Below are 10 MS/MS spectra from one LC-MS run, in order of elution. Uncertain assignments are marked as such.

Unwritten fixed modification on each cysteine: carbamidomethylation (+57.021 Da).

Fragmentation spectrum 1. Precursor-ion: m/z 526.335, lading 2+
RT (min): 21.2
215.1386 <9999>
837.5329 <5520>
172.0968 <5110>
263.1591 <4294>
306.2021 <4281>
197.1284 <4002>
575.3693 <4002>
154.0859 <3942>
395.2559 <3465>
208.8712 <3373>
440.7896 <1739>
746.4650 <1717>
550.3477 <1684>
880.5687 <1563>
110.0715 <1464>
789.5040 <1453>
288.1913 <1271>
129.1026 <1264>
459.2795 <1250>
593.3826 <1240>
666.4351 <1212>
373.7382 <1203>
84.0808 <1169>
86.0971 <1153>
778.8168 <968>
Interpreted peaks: -
Matches: unassigned

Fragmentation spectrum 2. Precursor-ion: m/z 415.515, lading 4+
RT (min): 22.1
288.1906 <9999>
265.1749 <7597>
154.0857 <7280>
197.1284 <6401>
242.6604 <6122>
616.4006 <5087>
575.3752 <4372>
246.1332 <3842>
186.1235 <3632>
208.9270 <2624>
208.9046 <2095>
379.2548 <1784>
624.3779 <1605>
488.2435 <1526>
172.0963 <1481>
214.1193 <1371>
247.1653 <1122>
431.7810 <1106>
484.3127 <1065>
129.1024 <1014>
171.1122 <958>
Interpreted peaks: -
Matches: unidentified

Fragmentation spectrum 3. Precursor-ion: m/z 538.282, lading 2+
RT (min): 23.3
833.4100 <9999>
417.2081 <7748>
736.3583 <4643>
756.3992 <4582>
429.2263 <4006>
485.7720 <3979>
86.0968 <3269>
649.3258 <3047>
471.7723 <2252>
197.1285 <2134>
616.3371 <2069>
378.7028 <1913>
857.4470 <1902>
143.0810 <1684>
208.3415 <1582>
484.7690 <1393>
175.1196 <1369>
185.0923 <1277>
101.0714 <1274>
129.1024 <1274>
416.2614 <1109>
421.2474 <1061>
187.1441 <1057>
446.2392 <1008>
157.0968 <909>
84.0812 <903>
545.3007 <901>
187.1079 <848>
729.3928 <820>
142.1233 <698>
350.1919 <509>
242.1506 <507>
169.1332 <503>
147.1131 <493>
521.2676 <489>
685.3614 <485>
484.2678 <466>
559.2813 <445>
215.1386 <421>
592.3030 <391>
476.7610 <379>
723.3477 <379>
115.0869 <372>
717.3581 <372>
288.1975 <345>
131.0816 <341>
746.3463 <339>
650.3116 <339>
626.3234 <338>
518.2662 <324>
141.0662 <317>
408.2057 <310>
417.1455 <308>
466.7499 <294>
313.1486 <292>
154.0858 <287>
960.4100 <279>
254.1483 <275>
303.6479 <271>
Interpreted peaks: -
Matches: unknown
Part of the spectrum fits: AAVPSGASTGTR (2+, m/z 537.78): b2 = 143.0810; y1 = 175.1196; b3 = 242.1506; y5 = 521.2676; y6 = 592.3030; y7 = 649.3258; y8 = 736.3583; y9 = 833.4100

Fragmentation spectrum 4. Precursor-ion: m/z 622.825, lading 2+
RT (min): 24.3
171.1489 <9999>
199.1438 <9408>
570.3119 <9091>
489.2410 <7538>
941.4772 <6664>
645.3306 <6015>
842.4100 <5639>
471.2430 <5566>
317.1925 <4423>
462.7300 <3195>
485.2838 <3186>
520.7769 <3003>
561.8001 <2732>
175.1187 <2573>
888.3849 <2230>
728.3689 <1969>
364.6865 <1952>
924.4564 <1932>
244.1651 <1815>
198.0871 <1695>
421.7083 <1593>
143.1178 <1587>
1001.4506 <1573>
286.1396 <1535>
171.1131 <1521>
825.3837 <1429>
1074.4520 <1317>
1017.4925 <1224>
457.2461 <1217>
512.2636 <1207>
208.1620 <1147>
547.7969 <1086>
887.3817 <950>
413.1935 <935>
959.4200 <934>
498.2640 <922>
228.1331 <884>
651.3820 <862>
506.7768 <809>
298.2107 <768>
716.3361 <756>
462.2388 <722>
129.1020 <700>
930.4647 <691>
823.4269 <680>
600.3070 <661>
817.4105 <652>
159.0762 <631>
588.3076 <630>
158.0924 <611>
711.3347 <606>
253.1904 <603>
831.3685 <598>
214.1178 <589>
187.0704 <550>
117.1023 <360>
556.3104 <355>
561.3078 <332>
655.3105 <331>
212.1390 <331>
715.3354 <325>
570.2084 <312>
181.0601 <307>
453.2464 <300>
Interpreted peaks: -
Matches: none found
Part of the spectrum fits: VADAGDDDPNVR (2+, m/z 622.28): b2 = 171.1131; y1 = 175.1187; b3 = 286.1396; y4 = 485.2838; y5 = 600.3070; y6 = 715.3354; y8 = 887.3817

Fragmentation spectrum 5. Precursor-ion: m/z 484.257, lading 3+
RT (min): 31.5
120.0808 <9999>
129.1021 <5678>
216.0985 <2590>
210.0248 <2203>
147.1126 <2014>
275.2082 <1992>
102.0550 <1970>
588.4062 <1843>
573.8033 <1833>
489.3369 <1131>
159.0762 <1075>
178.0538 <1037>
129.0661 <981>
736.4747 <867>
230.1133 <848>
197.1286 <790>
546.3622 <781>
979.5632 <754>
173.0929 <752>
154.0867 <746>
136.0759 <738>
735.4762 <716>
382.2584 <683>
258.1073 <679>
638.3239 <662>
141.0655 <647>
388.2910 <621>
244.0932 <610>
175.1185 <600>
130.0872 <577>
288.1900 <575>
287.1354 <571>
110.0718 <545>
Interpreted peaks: -
Matches: no confident match

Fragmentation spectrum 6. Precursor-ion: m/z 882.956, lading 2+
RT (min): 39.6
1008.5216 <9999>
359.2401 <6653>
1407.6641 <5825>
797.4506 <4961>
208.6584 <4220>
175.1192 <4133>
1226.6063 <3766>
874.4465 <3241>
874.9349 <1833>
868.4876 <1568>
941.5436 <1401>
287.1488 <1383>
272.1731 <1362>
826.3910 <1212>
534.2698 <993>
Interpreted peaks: -
Matches: no peptide assigned

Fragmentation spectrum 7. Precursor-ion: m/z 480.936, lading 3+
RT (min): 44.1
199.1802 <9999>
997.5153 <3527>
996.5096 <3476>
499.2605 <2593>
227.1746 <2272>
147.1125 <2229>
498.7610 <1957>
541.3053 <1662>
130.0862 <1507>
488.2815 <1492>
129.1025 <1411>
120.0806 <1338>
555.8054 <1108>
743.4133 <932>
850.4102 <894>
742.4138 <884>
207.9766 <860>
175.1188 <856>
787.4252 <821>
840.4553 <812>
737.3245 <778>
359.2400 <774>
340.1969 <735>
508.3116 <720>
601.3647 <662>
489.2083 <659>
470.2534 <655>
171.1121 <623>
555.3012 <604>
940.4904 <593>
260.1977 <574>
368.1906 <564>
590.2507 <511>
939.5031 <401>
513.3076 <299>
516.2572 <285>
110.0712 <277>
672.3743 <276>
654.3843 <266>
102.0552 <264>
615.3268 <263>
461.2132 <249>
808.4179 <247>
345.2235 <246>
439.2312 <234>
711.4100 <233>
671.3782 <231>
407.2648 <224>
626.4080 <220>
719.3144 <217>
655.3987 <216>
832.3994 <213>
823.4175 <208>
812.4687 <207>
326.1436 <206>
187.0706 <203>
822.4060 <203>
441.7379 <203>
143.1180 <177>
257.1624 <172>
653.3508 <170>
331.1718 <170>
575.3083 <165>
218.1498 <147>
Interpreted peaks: -
Matches: no confident match
Part of the spectrum fits: SSRPLIGEIEALR (3+, m/z 480.94): y1 = 175.1188; b3 = 331.1718; y3 = 359.2400; y4 = 488.2815; b5 = 541.3053; y5 = 601.3647; b7 = 711.4100; y7 = 787.4252; b8 = 840.4553

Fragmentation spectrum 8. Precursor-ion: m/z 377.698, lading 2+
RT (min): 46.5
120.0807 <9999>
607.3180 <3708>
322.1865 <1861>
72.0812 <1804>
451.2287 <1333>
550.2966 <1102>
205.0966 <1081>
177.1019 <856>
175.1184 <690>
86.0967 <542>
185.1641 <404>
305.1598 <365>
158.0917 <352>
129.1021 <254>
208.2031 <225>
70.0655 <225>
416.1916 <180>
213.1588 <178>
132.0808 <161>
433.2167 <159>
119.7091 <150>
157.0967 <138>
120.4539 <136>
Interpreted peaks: -
Matches: unassigned

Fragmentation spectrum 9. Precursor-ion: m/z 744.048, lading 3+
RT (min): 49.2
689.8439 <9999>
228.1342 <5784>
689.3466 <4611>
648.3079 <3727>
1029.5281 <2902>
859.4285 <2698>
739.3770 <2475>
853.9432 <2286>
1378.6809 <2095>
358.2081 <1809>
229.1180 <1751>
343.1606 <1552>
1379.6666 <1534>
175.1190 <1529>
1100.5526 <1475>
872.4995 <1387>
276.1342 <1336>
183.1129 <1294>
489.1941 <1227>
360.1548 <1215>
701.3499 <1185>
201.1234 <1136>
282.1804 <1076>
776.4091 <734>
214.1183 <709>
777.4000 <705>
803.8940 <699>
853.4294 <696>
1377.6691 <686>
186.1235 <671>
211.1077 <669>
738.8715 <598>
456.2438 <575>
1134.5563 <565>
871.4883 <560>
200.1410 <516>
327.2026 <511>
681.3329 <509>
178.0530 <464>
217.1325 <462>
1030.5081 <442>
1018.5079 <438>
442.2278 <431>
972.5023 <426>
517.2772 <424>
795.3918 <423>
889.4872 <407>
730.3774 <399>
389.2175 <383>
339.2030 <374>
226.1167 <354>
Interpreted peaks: -
Matches: none found

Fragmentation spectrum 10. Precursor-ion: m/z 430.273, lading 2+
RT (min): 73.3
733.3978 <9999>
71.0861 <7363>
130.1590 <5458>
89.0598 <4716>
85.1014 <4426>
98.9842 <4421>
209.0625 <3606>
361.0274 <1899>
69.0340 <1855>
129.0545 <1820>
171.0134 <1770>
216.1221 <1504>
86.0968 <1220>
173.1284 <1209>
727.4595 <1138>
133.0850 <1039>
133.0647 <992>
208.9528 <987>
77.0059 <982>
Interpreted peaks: -
Matches: unknown

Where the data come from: organism=Amycolatopsis mediterranei S699. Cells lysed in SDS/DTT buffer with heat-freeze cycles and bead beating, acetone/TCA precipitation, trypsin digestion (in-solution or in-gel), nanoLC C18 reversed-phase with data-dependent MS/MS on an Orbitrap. Sample details: material: cells. Digest: trypsin. Instrument of acquisition: Q Exactive.